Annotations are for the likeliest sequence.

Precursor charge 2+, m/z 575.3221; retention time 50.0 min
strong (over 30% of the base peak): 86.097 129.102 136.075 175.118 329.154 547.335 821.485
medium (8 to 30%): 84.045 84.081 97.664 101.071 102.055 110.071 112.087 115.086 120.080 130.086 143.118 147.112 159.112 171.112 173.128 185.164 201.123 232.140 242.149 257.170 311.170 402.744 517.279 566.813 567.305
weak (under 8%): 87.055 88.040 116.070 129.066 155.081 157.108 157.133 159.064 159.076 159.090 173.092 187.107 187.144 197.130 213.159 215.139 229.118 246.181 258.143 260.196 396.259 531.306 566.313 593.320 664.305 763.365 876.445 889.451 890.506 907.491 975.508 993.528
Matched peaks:
175.118,y1 +R
821.485,y7
993.528,y9 +GN(+0.98)
329.154,b3 +RGN(+0.98)
664.305,b6 +TAY
763.365,b7 +V
876.445,b8 +L
975.508,b9 +V
157.108,y1-H2O
566.313,parent-H2O(2+)
566.813,parent-NH3(2+)
86.097,imm L/I
112.087,imm R-NH3
136.075,imm Y
Putative IDs:
  RGN(+0.98)TAYVLVR | confident
Molecular formula: C50H84N16O15
Calculated monoisotopic mass: 1148.6302 Da
Mass error: -0.5 ppm
Explained intensity: 38%
Backbone bonds with an ion: 6 of 9
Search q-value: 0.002
Neutral mass: 1148.630 Da

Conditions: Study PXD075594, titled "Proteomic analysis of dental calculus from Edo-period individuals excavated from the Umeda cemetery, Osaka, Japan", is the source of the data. Conditions of this sample: organism: Homo sapiens; material: dental calculus (archaeological). Digestion enzyme: trypsin. The fragmentation method was HCD, and the measurements were made on Q Exactive Plus.